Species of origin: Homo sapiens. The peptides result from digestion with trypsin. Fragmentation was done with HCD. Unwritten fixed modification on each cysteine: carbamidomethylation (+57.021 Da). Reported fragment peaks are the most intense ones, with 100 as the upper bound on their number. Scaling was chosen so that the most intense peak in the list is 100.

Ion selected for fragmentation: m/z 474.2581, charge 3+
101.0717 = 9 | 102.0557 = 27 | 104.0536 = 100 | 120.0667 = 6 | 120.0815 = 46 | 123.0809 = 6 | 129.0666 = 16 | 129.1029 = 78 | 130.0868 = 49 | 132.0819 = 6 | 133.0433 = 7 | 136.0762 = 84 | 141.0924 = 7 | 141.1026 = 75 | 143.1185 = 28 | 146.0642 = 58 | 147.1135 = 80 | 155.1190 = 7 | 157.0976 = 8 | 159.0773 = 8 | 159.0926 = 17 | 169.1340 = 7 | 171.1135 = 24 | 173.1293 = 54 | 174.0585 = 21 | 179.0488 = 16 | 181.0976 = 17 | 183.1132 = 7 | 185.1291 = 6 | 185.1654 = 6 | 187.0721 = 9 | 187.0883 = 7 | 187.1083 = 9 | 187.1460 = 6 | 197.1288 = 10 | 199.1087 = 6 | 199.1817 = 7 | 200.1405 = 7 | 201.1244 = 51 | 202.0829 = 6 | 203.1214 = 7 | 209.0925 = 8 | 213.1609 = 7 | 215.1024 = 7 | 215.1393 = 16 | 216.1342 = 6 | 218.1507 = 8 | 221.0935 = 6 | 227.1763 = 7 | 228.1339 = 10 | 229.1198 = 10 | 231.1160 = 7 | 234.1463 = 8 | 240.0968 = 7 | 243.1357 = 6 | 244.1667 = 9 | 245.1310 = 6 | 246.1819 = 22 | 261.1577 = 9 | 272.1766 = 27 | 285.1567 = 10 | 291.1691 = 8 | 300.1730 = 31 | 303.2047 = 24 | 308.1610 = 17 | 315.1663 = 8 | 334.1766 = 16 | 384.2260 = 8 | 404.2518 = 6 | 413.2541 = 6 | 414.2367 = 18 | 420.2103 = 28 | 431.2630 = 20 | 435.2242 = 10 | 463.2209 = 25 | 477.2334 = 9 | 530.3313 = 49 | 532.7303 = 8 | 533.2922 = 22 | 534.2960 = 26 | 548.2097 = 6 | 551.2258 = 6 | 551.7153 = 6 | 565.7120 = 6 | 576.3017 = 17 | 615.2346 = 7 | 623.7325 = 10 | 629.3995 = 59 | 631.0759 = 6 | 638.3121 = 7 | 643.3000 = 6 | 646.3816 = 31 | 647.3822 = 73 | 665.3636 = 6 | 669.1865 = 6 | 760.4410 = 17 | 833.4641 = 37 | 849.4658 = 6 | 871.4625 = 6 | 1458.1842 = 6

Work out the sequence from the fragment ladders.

The 3+ precursor at m/z 474.2581 corresponds to a neutral mass of 1419.752 Da.

Reading from the C-terminal end, the y series starts at water plus a proton (19.018):
y1 147.1135: +128.0957 = K
y2 246.1819: +99.0684 = V
y3 303.2047: +57.0228 = G
y4 431.2630: +128.0583 = Q
y5 530.3313: +99.0683 = V
y6 629.3995: +99.0682 = V
y7 760.4410: +131.0415 = M
Intact peptide (MH+) less the final y ion: 660.32 = a gap, not read here

With a proton (1.007) as the starting point, the b ladder from the N-terminus reads:
b2 221.0935: +220.0862 = perhaps G + Y (order unknown)
b3 334.1766: +113.0831 = L/I
b4 463.2209: +129.0443 = E

Joining the ladders at b 463.2209 and y 760.4410: 198.11 = perhaps P + T (order unknown)

Putting the steps together: {220.0862}LE{198.11}MVVQGVK. This is not a full sequence. Any L could be I.

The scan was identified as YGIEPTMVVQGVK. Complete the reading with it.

The gap of 220.0862 is YG, calculated 220.085.
The gap of 198.11 is PT, calculated 198.100.
The peptide's calculated mass is 1419.743 Da.

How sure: 99%
Marked peaks: immonium Q at 101.0717, immonium E at 102.0557, immonium M at 104.0536, y(1)-H2O at 129.1029, y(1)-NH3 at 130.0868, immonium Y at 136.0762, y(1) at 147.1135, y(4)²⁺ at 216.1342, b(2) at 221.0935, y(2) at 246.1819, int(VQG) at 285.1567, y(3) at 303.2047, b(3) at 334.1766, int(VVQG) at 384.2260, y(4)-NH3 at 414.2367, y(4) at 431.2630, a(4) at 435.2242, b(4) at 463.2209, y(5) at 530.3313, y(6) at 629.3995, y(7) at 760.4410
Probable co-eluting peptide: IWILTGDK/2 at m/z 473.28, with b(2) at 300.1730, b(3) at 413.2541, y(4) at 420.2103, y(5) at 533.2922, y(6) at 646.3816